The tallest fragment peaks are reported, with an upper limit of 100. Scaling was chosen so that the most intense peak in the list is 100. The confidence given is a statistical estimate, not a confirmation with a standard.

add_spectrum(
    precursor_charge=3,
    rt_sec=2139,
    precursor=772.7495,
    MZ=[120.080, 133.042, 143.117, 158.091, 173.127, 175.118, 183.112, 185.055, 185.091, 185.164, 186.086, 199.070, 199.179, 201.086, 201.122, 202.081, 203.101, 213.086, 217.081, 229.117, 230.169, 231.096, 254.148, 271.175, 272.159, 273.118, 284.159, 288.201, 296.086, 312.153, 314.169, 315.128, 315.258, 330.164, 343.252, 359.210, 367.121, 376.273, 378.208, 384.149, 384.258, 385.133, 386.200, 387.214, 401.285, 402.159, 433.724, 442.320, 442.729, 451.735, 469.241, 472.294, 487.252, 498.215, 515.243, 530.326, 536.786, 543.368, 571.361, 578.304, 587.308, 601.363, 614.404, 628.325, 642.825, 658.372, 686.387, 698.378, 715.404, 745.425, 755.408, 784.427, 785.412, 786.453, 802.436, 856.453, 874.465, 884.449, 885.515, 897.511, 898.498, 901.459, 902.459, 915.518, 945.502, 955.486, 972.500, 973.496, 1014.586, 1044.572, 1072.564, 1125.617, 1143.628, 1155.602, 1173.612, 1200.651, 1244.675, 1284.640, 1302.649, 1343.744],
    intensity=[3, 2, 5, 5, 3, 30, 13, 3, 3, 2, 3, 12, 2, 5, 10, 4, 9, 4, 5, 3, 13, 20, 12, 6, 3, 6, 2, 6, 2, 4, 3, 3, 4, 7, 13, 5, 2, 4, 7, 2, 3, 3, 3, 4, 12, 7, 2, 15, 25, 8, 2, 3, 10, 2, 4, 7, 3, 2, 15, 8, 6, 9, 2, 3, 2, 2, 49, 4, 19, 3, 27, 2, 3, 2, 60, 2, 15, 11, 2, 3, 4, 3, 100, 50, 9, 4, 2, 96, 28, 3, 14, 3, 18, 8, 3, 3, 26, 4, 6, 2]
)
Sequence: (tmt)-IVEDSEAVTEVLSNAELLR
Estimated confidence: 99%
Intensity explained: 85%
Neutral mass: 2315.227 Da
Peak annotations: b6 902.46, b7 973.50, y7 802.44, y8 915.52, b4 686.39, y1 175.12, y9 1014.59, b5-H2O 755.41, y11 1244.68, internal-TE 231.10, y6 715.40, y10 1143.63, b2 442.32, b3 571.36, a6 874.47, b8 1072.56, b1 343.25, cleaved tag 230.17, internal-VT-H2O 183.11, internal-SE-H2O 199.07, internal-AVT-H2O 254.15, y3 401.29, b6-H2O 884.45, internal-VT 201.12, internal-TE-CO 203.10, y5 601.36, a7 945.50, b9-H2O 1155.60, y4 530.33, internal-SNAE 402.16, internal-VTE 330.16, y2 288.20, b10 1302.65, internal-SNA 273.12, y2-NH3 271.18, internal-SE 217.08, internal-EA 201.09, y1-NH3 158.09, internal-SN 202.08, b7-H2O 955.49, y6-NH3 698.38, internal-VTE-H2O 312.15, b10-H2O 1284.64, a1 315.26, internal-TE-H2O 213.09, y8-NH3 898.50, y3-NH3 384.26, b9 1173.61, internal-NA 186.09, internal-AVT 272.16, internal-VE 229.12, y7-NH3 785.41, y10-H2O 1125.62, y8-H2O 897.51, internal-NAE 315.13, a8 1044.57, internal-LSNA 386.20, internal-VT-CO 173.13, internal-AEL 314.17, y12 1343.74, y7-H2O 784.43, a3 543.37

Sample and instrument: Digestion was done with trypsin. Fragmentation: HCD.